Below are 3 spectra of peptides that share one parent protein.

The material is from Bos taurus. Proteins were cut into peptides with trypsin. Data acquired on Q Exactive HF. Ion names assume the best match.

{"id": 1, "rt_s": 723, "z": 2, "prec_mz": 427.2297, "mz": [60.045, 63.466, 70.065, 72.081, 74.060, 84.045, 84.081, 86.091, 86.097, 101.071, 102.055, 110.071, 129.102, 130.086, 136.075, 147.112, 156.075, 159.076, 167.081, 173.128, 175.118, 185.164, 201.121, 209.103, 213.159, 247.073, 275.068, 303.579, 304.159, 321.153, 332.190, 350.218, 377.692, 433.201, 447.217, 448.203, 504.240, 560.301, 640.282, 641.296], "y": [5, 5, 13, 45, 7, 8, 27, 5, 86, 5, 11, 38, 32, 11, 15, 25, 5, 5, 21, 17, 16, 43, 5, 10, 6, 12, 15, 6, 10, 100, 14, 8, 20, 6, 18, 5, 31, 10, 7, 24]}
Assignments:
m/z 175.12: y1+ +R
m/z 304.16: y2+ +E
m/z 433.20: y3+ +E
m/z 504.24: y4+ +A
m/z 641.30: y5+ +H
m/z 321.15: y5++
m/z 377.69: y6++ +L
m/z 213.16: b2+ +VL
m/z 350.22: b3+ +H
m/z 185.16: a2+
m/z 209.10: int(HA)
m/z 72.08: imm V
m/z 84.05: imm E-H2O
m/z 86.10: imm L/I
m/z 102.06: imm E
m/z 110.07: imm H
Assignment: VLHAEER (99%)

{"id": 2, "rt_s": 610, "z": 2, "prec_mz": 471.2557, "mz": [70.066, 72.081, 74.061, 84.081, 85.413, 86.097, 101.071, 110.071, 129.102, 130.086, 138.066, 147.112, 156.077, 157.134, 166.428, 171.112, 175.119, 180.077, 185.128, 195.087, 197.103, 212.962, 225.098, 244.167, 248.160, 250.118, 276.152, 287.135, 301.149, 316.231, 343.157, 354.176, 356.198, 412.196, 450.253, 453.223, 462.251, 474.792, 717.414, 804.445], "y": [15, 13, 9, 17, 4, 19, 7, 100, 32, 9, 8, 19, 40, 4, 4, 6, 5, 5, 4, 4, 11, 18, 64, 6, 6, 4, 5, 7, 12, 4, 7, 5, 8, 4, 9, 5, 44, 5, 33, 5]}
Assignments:
m/z 147.11: y1+ +K
m/z 248.16: y2+ +T
m/z 450.25: y4+ +TT
m/z 717.41: y7+ +PAV
m/z 804.45: y8+ +S
m/z 225.10: b2+ +HS
m/z 129.10: y1-H2O+
m/z 130.09: y1-NH3+
m/z 197.10: a2+
m/z 462.25: prec-H2O++
m/z 171.11: int(AV)
m/z 70.07: imm P
m/z 72.08: imm V
m/z 74.06: imm T
m/z 84.08: imm K-NH3
m/z 110.07: imm H
Assignment: HSPAVTTTK (99%)

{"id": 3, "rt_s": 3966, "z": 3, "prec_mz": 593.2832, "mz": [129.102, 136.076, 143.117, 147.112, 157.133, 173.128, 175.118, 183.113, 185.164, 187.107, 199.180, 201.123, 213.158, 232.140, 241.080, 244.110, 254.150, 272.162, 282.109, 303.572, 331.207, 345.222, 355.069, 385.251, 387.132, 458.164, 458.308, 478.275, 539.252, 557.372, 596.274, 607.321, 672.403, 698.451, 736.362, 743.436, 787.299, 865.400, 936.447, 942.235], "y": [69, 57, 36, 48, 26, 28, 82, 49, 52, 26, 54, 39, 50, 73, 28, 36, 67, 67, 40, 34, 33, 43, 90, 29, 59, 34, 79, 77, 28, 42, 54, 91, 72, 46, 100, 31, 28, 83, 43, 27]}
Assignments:
m/z 175.12: y1+ +R
m/z 232.14: y2+ +G
m/z 331.21: y3+ +V
m/z 478.28: y4+ +F
m/z 607.32: y5+ +E
m/z 736.36: y6+ +E
m/z 865.40: y7+ +E
m/z 936.45: y8+ +A
m/z 201.12: b2+ +LS
m/z 272.16: b3+ +A
m/z 385.25: b4+ +L
m/z 183.11: b2-H2O+
m/z 254.15: b3-H2O+
m/z 173.13: a2+
m/z 387.13: int(PC[+71.0371]D)
Assignment: LSALPC[+71.0371]DAAEEEFVGR (99%)

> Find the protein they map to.
Small ribosomal subunit protein uS9m (MRPS9, Q58DQ5).

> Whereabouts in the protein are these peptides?
HSPAVTTTK (51-59), VLHAEER (169-175), LSALPCDAAEEEFVGR (228-243).

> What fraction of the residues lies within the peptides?
Coverage: 32 of 396 residues, 8%.